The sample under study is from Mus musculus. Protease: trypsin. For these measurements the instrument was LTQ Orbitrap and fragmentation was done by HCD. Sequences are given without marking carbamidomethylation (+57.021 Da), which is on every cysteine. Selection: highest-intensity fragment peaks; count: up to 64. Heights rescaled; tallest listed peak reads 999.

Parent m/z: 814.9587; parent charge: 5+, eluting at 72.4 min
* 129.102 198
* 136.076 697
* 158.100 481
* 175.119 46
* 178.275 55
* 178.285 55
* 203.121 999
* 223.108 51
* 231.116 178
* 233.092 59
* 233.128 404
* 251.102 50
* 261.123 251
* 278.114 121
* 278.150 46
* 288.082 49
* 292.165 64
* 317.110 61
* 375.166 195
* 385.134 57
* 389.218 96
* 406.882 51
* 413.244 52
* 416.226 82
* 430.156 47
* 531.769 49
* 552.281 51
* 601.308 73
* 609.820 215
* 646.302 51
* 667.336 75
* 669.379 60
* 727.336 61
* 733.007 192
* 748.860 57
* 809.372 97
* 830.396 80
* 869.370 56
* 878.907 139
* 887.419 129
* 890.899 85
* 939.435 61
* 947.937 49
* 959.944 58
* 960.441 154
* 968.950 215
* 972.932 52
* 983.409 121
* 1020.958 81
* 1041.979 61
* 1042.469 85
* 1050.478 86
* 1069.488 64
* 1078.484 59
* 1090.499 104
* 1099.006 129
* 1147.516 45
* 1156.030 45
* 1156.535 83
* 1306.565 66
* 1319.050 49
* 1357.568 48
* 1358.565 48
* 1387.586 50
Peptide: MVGDDPYNPYKYSDDNPYYNYYDTYERPRPGSR
Probability: 0.90
Modified residues: none | Chemical formula: C182H248N46O60S | Calculated mass: 4069.7490 Da | Precursor error: +2.0 ppm | Backbone bonds with an ion: 15 of 32 | From protein: Protein-lysine 6-oxidase (Lox, P28301) | Residues: 160-192 | Organism: Mus musculus | Neutral mass: 4069.757 Da | Residues the ladder does not order: M1-V2, G3-D14, T24-E26, P28-R29, P30-S32
Peak labels: a2 = 203.121 | Y immonium = 136.076 | int PY-CO = 233.128 | int PY = 261.123 | y10(2+) = 609.820 | y15(2+) = 968.950 | int PYN = 375.166 | y17(3+) = 733.007 | b2 = 231.116 | y15-NH3(2+) = 960.441 | y14-NH3(2+) = 878.907 | y17(2+) = 1099.006 | y14(2+) = 887.419 | int YN = 278.114 | y17-NH3(2+) = 1090.499 | y19(3+) = 809.372 | int PYK = 389.218 | y16(2+) = 1050.478 | y18(2+)+i = 1156.535 | y4 = 416.226 | y13(2+) = 830.396 | y11(2+) = 667.336 | y10-NH3(2+) = 601.308 | int YK = 292.165 | y6 = 669.379 | int YS-H2O = 233.092 | y15-H2O(2+) = 959.944 | int GDDP = 385.134 | y12(2+) = 748.860 | y7(2+) = 413.244 | int PYKY = 552.281 | y15(3+) = 646.302 | int YS-CO = 223.108 | y10(3+) = 406.882 | int YS = 251.102 | y22-NH3(2+) = 1387.586 | int GDD = 288.082 | y1 = 175.119 | y5-NH3(2+) = 278.150 | y18(2+) = 1156.030 | y18-NH3(2+) = 1147.516